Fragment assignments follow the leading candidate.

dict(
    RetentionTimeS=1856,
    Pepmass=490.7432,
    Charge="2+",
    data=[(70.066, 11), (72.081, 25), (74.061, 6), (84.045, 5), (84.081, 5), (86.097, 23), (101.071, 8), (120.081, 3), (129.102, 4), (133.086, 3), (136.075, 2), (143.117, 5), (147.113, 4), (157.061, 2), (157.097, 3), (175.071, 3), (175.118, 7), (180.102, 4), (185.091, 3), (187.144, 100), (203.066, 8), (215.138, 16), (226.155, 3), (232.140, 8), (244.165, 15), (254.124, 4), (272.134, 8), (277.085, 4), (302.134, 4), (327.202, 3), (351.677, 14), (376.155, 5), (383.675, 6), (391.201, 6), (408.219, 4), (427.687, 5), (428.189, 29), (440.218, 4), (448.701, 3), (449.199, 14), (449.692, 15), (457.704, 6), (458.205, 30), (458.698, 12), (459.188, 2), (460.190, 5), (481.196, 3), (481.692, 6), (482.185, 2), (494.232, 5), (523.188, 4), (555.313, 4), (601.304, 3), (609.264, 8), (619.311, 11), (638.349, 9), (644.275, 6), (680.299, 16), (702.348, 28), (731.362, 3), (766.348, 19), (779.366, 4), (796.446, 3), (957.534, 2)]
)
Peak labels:
immonium P: 70.066
immonium V: 72.081
a1: 74.061
immonium E-H2O: 84.045
immonium K-NH3: 84.081
immonium L/I: 86.097
y1-H2O: 129.102
y1: 147.113
a2: 187.144
b2: 215.138
y2-H2O: 226.155
y2: 244.165
int(M[Oxidation]E): 277.085
y3-CH4SO: 327.202
y6-CH4SO++: 351.677
int(M[Oxidation]EV): 376.155
y6++: 383.675
y3: 391.201
y7-CH4SO++: 408.219
y7++: 440.218
int(M[Oxidation]EVM[Oxidation]): 523.188
y5-CH4SO: 555.313
y5-H2O: 601.304
y5: 619.311
y6-CH4SO: 702.348
y6: 766.348
Assignment: TLM[Oxidation]EVM[Oxidation]PK
Posterior probability: 99%
Calculated monoisotopic mass: 979.4718 Da; Explained intensity: 56%; Species: Mus musculus
Likely also present: SDVADFDGR (2+, m/z 491.22): y1 175.118, b2 203.066, y2 232.140, b3 302.134, y4 494.232, y5 609.264, y6 680.299, y7 779.366

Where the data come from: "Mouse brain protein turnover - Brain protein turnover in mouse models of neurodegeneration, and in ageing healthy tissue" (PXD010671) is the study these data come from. The sample material stems from Mus musculus. Conditions of this sample: medium: heavy lysine (13C6-lysine) diet. Enzyme used for proteolysis: trypsin. Acquisition: HCD on Q Exactive.